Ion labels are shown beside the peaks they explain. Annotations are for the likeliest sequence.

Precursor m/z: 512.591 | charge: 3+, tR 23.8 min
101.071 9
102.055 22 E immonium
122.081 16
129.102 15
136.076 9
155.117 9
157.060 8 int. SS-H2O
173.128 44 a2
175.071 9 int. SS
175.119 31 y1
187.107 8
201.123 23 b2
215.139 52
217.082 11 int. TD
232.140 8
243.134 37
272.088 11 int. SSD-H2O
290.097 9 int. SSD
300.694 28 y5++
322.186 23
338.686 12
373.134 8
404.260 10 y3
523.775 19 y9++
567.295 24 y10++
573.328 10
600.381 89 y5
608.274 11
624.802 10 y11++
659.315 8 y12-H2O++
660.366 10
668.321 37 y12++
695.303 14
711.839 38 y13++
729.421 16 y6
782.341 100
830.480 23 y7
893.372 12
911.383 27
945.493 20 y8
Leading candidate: LSSDSTDTEPVTKR (secure, 99%)
Calculated mass: 1534.7475 Da
From protein: MBD domain-containing protein (AXG93_3102s1610, A0A176W8J5)
Protein's organism: Marchantia polymorpha
Measured neutral mass: 1534.751 Da
Order not fixed by the main ion series: P10-V11, T12-K13

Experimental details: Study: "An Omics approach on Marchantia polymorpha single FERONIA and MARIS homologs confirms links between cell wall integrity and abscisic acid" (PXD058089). The specimen is from Marchantia polymorpha. Recorded for this sample: run type: fraction series; material: thallus with rhizoids; pooled conditions: Tak-1, Tak-2, Mpfer-1, Mpmri-1; extract: strong cation exchange fractionation; fraction: SCX fraction 6. Protein digestion was performed with trypsin. MS instrument: Q Exactive Plus | fragmentation: HCD.